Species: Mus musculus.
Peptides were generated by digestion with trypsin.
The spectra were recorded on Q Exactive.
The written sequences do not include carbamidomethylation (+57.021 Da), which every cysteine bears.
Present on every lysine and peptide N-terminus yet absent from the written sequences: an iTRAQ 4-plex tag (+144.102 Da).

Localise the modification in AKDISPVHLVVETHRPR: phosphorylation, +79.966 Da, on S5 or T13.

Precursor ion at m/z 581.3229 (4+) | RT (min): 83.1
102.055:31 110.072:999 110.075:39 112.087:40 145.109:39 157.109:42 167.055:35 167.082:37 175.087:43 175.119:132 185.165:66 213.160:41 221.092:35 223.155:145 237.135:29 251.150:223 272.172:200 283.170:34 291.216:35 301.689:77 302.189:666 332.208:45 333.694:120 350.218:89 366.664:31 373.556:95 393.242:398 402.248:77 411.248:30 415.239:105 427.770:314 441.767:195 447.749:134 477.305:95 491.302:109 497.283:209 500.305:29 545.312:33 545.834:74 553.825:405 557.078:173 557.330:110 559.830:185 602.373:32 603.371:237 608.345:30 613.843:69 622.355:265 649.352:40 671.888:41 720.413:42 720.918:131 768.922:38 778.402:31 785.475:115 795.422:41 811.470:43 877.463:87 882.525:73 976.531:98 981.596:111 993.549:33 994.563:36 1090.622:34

The peptide is AKDIS[Phospho]PVHLVVETHRPR, with the modification on S5. Agreement with y8²⁺ at 497.283, y9²⁺ at 553.825 and y10²⁺ at 622.355 is found for S5 but not for T13.

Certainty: 0.99
Interpreted peaks: 102.06 -> imm(E), 110.07 -> imm(H), 112.09 -> imm(R-NH3), 145.11 -> cleaved tag, 157.11 -> y1-H2O, 175.12 -> y1, 185.17 -> int(LV-CO), 213.16 -> int(LV), 223.16 -> int(HL-CO), 237.14 -> int(VH), 251.15 -> int(HL), 272.17 -> y2, 283.17 -> y4²⁺, 302.19 -> b3²⁺, 333.69 -> y5²⁺, 350.22 -> b4-NH3²⁺, 393.24 -> b5-H3PO4²⁺, 411.25 -> y3-NH3, 415.24 -> y10³⁺, 441.77 -> b6-H3PO4²⁺, 447.75 -> y7²⁺, 491.30 -> b7-H3PO4²⁺, 497.28 -> y8²⁺, 545.31 -> y9-NH3²⁺, 553.83 -> y9²⁺, 559.83 -> b8-H3PO4²⁺, 603.37 -> b3, 613.84 -> y10-NH3²⁺, 622.36 -> y10²⁺, 649.35 -> y5-NH3, 671.89 -> y11²⁺, 720.41 -> y12²⁺, 778.40 -> y6-NH3, 785.48 -> b5-H3PO4, 795.42 -> y6, 811.47 -> y14-H3PO4²⁺, 877.46 -> y7-NH3, 882.53 -> b6-H3PO4, 976.53 -> y8-NH3, 981.60 -> b7-H3PO4